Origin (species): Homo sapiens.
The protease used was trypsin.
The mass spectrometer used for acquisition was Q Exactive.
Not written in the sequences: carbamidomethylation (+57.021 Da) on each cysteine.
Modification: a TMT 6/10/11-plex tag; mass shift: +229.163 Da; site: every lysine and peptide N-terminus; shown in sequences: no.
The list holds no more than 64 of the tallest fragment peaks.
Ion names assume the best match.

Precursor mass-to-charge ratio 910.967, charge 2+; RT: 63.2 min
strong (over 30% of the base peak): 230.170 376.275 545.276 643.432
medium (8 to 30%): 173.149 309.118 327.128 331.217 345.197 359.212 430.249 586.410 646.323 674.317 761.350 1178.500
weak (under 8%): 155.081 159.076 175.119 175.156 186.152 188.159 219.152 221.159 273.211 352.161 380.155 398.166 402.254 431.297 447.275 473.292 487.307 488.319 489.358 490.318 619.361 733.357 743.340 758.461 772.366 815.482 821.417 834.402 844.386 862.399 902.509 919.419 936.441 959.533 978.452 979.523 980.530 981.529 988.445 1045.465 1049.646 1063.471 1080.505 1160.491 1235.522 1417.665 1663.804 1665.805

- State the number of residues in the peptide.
  It contains 14 residues.

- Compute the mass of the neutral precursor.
  Take the m/z, subtract 1.00728, multiply what remains by 2, and you get 1819.919 Da.

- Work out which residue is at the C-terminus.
  That is lysine (K).

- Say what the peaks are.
  int GP 155.081
int TG 159.076
whole tag 230.170
int GDGP 327.128
a1 331.217
b1 359.212
y1 376.275
a2 402.254
b2 430.249
y2 489.358
b3 545.276
y3 586.410
y4 643.432
a4 646.323
b4 674.317
a5 733.357
b5-H2O 743.340
y5 758.461
b5 761.350
y6 815.482
a6 834.402
b6-H2O 844.386
b6 862.399
y7 902.509
b7 919.419
y8 959.533
b8-H2O 988.445
b9-H2O 1045.465
b9 1063.471
b10-H2O 1160.491
b10 1178.500
b11 1235.522

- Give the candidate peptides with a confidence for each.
  EADESTGSGDGPIK, probability 99%

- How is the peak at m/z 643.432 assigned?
  The signal at m/z 643.432 corresponds to y4, namely the last 4 residues (GPIK), charge 1+.

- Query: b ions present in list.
  b1, b2, b3, b4, b5, b6, b7, b9, b10 and b11.

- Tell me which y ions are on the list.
  y1, y2, y3, y4, y5, y6, y7 and y8.

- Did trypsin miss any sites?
  It has none.